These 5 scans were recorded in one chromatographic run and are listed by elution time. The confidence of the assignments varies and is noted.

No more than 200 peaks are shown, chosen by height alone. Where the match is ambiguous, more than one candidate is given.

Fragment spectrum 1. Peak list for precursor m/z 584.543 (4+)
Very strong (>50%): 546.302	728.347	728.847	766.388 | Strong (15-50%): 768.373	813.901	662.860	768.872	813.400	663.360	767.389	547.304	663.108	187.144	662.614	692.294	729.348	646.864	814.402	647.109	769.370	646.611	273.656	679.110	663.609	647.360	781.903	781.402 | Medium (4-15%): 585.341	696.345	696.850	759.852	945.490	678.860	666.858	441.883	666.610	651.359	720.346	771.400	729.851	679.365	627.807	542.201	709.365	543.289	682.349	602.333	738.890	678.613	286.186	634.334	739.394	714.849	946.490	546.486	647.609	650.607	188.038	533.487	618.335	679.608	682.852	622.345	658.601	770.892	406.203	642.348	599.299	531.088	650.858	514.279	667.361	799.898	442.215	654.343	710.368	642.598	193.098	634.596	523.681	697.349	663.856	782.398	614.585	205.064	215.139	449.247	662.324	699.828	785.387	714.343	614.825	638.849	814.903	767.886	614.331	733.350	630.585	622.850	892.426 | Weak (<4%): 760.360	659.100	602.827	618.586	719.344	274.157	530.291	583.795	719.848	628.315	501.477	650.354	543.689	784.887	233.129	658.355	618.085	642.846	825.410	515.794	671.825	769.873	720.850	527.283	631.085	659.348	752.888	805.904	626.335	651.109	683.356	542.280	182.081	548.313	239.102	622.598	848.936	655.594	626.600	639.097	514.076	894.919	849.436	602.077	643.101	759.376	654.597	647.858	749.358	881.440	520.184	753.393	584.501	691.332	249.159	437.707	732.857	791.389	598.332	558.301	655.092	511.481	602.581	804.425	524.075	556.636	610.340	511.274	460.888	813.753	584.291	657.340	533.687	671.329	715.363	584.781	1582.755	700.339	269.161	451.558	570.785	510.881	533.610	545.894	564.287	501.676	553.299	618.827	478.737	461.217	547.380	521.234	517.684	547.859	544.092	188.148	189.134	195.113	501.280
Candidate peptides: no reliable match
Neutral mass: 2334.143 Da

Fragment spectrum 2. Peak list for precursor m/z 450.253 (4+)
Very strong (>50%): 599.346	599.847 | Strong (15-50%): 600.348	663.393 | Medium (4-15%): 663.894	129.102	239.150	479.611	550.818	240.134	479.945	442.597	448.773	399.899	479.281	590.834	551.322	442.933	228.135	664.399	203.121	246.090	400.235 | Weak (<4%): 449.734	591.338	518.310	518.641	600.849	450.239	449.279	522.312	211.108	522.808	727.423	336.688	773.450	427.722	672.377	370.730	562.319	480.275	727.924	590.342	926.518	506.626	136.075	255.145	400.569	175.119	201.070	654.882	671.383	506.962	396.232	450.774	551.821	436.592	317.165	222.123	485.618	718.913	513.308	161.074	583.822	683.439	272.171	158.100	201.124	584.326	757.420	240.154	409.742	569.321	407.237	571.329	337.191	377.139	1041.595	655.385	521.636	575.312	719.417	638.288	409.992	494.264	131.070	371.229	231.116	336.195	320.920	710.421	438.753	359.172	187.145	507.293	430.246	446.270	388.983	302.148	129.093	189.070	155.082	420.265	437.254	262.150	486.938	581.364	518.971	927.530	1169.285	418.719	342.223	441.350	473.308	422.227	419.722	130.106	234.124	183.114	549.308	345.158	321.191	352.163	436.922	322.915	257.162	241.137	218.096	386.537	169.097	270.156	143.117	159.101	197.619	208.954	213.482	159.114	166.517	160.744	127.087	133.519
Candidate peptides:
1. GGMVQKPGFGVGR[Methyl]GLAPR: 90%
Monoisotopic mass: 1796.9832 Da
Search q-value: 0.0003
Neutral mass: 1796.983 Da
Fragment annotation:
- int(PG-CO), 127.087
- int(PG), 155.082
- int(GM-CO), 161.074
- int(AP), 169.097
- y1, 175.119
- int(GM), 189.070
- int(MV-CO), 203.121
- a3, 218.096
- int(VQ), 228.135
- int(MV), 231.116
- b3, 246.090
- y2-NH3, 255.145
- y5++, 257.162
- y2, 272.171
- int(PGF), 302.148
- a4, 317.165
- y6++, 342.223
- b4, 345.158
- int(MVQ), 359.172
- y7++, 370.730
- y7++ isotope, 371.229
- y15++++, 388.983
- y12+++, 399.899
- y12+++ isotope, 400.235
- y12+++ 2nd isotope, 400.569
- y8++, 420.265
- int(KPGF), 430.246
- y13+++, 442.597
- y13+++ isotope, 442.933
- y5, 513.308
- y15+++, 518.310
- y15+++ isotope, 518.641
- y15+++ 2nd isotope, 518.971
- y10++, 522.312
- y10++ isotope, 522.808
- y11++, 550.818
- y11++ isotope, 551.322
- y11++ 2nd isotope, 551.821
- y12-NH3++, 590.834
- y12-NH3++ isotope, 591.338
- y12++, 599.346
- y12++ isotope, 599.847
- y12++ 2nd isotope, 600.348
- y12++ 3rd isotope, 600.849
- y13-NH3++, 654.882
- y13-NH3++ isotope, 655.385
- y13++, 663.393
- y13++ isotope, 663.894
- y13++ 2nd isotope, 664.399
- y14-NH3++, 718.913
- y14-NH3++ isotope, 719.417
- y14++, 727.423
- y14++ isotope, 727.924

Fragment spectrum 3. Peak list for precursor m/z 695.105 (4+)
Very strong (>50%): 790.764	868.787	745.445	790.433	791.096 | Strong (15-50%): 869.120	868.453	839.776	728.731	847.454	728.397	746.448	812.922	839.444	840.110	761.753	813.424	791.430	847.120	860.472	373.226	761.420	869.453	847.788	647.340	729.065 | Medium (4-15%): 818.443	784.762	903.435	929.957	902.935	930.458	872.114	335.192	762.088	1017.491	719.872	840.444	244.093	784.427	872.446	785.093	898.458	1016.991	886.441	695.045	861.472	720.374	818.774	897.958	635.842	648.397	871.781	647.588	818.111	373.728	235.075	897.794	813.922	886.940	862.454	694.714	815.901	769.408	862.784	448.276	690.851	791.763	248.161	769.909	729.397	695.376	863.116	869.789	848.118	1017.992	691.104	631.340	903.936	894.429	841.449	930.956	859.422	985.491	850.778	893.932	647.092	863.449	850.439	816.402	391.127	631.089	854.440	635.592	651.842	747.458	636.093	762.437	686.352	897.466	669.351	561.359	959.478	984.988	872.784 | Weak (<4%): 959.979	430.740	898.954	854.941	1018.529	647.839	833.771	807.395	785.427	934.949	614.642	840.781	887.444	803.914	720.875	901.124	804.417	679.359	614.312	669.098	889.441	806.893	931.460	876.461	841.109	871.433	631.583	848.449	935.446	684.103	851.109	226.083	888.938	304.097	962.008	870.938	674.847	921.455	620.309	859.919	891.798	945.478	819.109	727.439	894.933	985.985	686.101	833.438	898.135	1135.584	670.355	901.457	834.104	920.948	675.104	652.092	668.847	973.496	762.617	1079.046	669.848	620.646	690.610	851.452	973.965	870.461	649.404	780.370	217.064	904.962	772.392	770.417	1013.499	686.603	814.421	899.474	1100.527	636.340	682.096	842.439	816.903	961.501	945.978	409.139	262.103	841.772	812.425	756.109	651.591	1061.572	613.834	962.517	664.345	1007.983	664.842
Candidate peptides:
1. SSSM[Oxidation]SVTGGR[Methyl]GGPRPVSSSIDPSLLSTK: 55%
2. SSSM[Oxidation]SVTGGRGGPR[Methyl]PVSSSIDPSLLSTK: 40%
Neutral mass: 2776.391 Da
Fragment annotation (best match):
- int(SM[Oxidation]-H2O), 217.064
- int(SM[Oxidation]), 235.075
- b3-H2O, 244.093
- y2, 248.161
- b3, 262.103
- y3, 335.192
- y7++, 373.226
- y7++ isotope, 373.728
- b4-H2O, 391.127
- b4, 409.139
- y8++, 430.740
- y4, 448.276
- y5, 561.359
- y6, 648.397
- y6 isotope, 649.404
- y26++++, 651.591
- y26++++ isotope, 651.842
- y26++++ 2nd isotope, 652.092
- p-H2O++++, 690.610
- p-NH3++++, 690.851
- p-NH3++++ isotope, 691.104
- y7-H2O, 727.439
- y22+++, 728.397
- y22+++ isotope, 728.731
- y22+++ 2nd isotope, 729.065
- y22+++ 3rd isotope, 729.397
- y7, 745.445
- y7 isotope, 746.448
- y7 2nd isotope, 747.458
- y23+++, 761.420
- y23+++ isotope, 761.753
- y23+++ 2nd isotope, 762.088
- b16++, 772.392
- y24+++, 790.433
- y24+++ isotope, 790.764
- y24+++ 2nd isotope, 791.096
- y24+++ 3rd isotope, 791.430
- b17-H2O++, 806.893
- b17-NH3++, 807.395
- b17++, 815.901
- b17++ isotope, 816.402
- b17++ 2nd isotope, 816.903
- y25+++, 839.444
- y25+++ isotope, 839.776
- y25+++ 2nd isotope, 840.110
- y25+++ 3rd isotope, 840.444
- b18++, 859.422
- b18++ isotope, 859.919
- y8, 860.472
- y8 isotope, 861.472
- y26+++, 868.453
- y26+++ isotope, 868.787
- y26+++ 2nd isotope, 869.120
- y26+++ 3rd isotope, 869.453
- b19-H2O++, 893.932
- b19-H2O++ isotope, 894.429
- b19-H2O++ 2nd isotope, 894.933
- y27+++, 897.466
- y27+++ isotope, 897.794
- y27+++ 2nd isotope, 898.135
- b19++, 902.935
- b19++ isotope, 903.435
- b19++ 2nd isotope, 903.936
- b20++, 959.478
- b20++ isotope, 959.979
- b21-H2O++, 1007.983
- b21++, 1016.991
- b21++ isotope, 1017.491
- b21++ 2nd isotope, 1017.992
- b23-NH3++, 1100.527

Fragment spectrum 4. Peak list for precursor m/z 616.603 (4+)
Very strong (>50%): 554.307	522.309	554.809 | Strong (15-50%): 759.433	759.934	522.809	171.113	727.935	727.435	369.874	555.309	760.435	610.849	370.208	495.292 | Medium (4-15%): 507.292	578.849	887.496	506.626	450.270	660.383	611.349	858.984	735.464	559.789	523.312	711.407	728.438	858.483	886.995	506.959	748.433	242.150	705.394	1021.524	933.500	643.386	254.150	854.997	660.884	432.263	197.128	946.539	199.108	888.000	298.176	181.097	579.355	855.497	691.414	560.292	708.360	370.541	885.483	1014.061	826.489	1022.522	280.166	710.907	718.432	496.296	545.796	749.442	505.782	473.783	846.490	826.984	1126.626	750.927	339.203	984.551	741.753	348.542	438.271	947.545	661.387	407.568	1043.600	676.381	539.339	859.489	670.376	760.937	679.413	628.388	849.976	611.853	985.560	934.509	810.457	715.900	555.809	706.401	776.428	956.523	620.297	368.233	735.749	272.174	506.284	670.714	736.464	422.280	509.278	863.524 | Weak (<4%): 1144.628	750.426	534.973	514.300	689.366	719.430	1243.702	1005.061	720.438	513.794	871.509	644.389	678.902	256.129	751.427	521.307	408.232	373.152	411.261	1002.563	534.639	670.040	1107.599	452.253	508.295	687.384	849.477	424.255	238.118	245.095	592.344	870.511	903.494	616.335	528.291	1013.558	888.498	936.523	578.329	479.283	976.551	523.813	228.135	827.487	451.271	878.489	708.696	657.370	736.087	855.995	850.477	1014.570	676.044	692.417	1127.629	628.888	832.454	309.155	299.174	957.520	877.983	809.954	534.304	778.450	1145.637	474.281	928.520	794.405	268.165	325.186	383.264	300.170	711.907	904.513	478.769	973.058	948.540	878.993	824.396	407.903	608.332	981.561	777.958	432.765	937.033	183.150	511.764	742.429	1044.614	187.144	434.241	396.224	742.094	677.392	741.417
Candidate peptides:
1. VAAPVGPVGPTPTVLPM[Oxidation]GAPVPR[Methyl]PR: 98%
Monoisotopic mass: 2462.3832 Da
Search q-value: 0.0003
Neutral mass: 2462.383 Da
Fragment annotation:
- b2, 171.113
- int(PT-H2O), 181.097
- int(PV), 197.128
- int(PT), 199.108
- int(GPT-H2O), 238.118
- b3, 242.150
- int(PM[Oxidation]), 245.095
- int(PVG), 254.150
- int(GPT), 256.129
- int(APV), 268.165
- y2, 272.174
- int(PTV-H2O), 280.166
- int(PTV), 298.176
- int(APVG), 325.186
- b4, 339.203
- y6++, 368.233
- y10+++, 369.874
- y10+++ isotope, 370.208
- y10+++ 2nd isotope, 370.541
- int(PM[Oxidation]GA), 373.152
- y11+++, 407.568
- y11+++ isotope, 407.903
- int(PTVL), 411.261
- y8++, 432.263
- y8++ isotope, 432.765
- b5, 438.271
- int(PVGPV), 450.270
- int(PVGPV) isotope, 451.271
- int(PVGPT), 452.253
- y9-CH4SO++, 473.783
- y9-CH4SO++ isotope, 474.281
- b6, 495.292
- b6 isotope, 496.296
- y9++, 505.782
- y9++ isotope, 506.284
- y14+++, 506.626
- y14+++ isotope, 506.959
- int(PVGPVG), 507.292
- int(PVGPVG) isotope, 508.295
- y4-NH3, 522.309
- y4-NH3 isotope, 523.312
- y4, 539.339
- y10-NH3++, 545.796
- y10++, 554.307
- y10++ isotope, 554.809
- y10++ 2nd isotope, 555.309
- y10++ 3rd isotope, 555.809
- y11-CH4SO++, 578.849
- y11-CH4SO++ isotope, 579.355
- b7, 592.344
- y11++, 610.849
- y11++ isotope, 611.349
- y11++ 2nd isotope, 611.853
- y12-CH4SO++, 628.388
- y12-CH4SO++ isotope, 628.888
- y12++, 660.383
- y12++ isotope, 660.884
- y12++ 2nd isotope, 661.387
- y20+++, 676.044
- y20+++ isotope, 676.381
- b8, 691.414
- b8 isotope, 692.417
- y13++, 710.907
- y13++ isotope, 711.407
- y13++ 2nd isotope, 711.907
- y6-NH3, 718.432
- y6-NH3 isotope, 719.430
- a9, 720.438
- y14-CH4SO++, 727.435
- y14-CH4SO++ isotope, 727.935
- y14-CH4SO++ 2nd isotope, 728.438
- y6, 735.464
- y6 isotope, 736.464
- y22+++, 741.417
- y22+++ isotope, 741.753
- y22+++ 2nd isotope, 742.094
- y22+++ 3rd isotope, 742.429
- b9, 748.433
- b9 isotope, 749.442
- y14-H2O++, 750.426
- y14-NH3++, 750.927
- y14-NH3++ isotope, 751.427
- y14++, 759.433
- y14++ isotope, 759.934
- y14++ 2nd isotope, 760.435
- y14++ 3rd isotope, 760.937
- y15-CH4SO++, 777.958
- y15++, 809.954
- y15++ isotope, 810.457
- y16-CH4SO++, 826.489
- y16-CH4SO++ isotope, 826.984
- y16-CH4SO++ 2nd isotope, 827.487
- y8-NH3, 846.490
- y16-H2O++, 849.477
- y16-NH3++, 849.976
- y16-NH3++ isotope, 850.477
- y17-CH4SO++, 854.997
- y17-CH4SO++ isotope, 855.497
- y17-CH4SO++ 2nd isotope, 855.995
- y16++, 858.483
- y16++ isotope, 858.984
- y16++ 2nd isotope, 859.489
- y8, 863.524
- y17-H2O++, 877.983
- y17-H2O++ isotope, 878.489
- y17-H2O++ 2nd isotope, 878.993
- y17++, 886.995
- y17++ isotope, 887.496
- y17++ 2nd isotope, 888.000
- y17++ 3rd isotope, 888.498
- b11-H2O, 928.520
- y18++, 936.523
- y18++ isotope, 937.033
- b11, 946.539
- b11 isotope, 947.545
- b11 2nd isotope, 948.540
- y20-CH4SO++, 981.561
- y20-NH3++, 1005.061
- y20++, 1013.558
- y20++ isotope, 1014.061
- y20++ 2nd isotope, 1014.570
- y10, 1107.599
- b13-H2O, 1126.626
- b13-H2O isotope, 1127.629
- b13, 1144.628
- b13 isotope, 1145.637
- b14, 1243.702

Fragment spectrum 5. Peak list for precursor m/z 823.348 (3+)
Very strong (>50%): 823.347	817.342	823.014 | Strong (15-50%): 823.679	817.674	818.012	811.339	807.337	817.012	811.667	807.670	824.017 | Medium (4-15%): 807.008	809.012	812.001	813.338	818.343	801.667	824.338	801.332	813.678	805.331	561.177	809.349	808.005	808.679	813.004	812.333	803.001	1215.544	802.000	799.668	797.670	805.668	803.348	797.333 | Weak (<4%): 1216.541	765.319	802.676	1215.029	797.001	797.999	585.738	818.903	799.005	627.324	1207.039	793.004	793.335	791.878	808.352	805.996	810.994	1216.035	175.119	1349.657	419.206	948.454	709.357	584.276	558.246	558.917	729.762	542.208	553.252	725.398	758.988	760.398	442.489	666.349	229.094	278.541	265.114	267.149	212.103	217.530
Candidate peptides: no confident match
Neutral mass: 2467.022 Da

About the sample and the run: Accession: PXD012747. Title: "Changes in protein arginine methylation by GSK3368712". In terms of species, the sample is from Homo sapiens. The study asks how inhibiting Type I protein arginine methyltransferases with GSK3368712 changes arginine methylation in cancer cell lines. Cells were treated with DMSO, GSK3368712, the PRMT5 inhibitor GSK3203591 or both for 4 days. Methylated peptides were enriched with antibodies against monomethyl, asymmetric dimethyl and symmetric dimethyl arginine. Cleaved with trypsin. Fragmentation | HCD.